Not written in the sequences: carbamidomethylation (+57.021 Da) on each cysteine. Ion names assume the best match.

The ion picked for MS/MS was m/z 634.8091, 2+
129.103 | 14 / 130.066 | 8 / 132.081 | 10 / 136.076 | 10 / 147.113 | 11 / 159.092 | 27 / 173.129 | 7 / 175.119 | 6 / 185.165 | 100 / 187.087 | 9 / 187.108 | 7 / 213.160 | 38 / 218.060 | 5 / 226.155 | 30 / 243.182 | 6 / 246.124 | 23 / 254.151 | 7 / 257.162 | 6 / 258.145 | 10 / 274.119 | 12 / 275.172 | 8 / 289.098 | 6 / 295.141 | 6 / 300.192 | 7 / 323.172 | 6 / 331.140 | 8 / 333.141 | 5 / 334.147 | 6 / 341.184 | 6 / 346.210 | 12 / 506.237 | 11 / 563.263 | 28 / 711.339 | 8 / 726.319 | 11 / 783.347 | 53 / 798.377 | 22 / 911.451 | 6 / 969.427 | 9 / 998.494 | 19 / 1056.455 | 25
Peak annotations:
  129.103 y1-18
  136.076 imm Y
  147.113 y1
  159.092 imm W
  185.165 a2
  187.108 VS internal
  213.160 b2
  218.060 GC internal
  246.124 SW-28 internal
  257.162 y2-18
  258.145 y2-17
  274.119 SW internal
  275.172 y2
  289.098 GCA internal
  300.192 b3
  331.140 SWG internal
  346.210 y3
  506.237 y4
  563.263 y5
  726.319 y6
  783.347 y7
  969.427 y8
  1056.455 y9
Potential peptides:
- IVSWGYGCAQK | 99%
PTMs: only the fixed ones
Molecular formula: C57H85N15O16S
Mass error: +1.3 ppm
Share of listed intensity explained: 73%
Cleavages seen: 9 of 10
Peptide ends: one end was not made by the enzyme
Residues the ladder does not order: I1-V2

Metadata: Digestion was done with trypsin. Spectra were acquired by HCD fragmentation; the instrument was Q Exactive HF.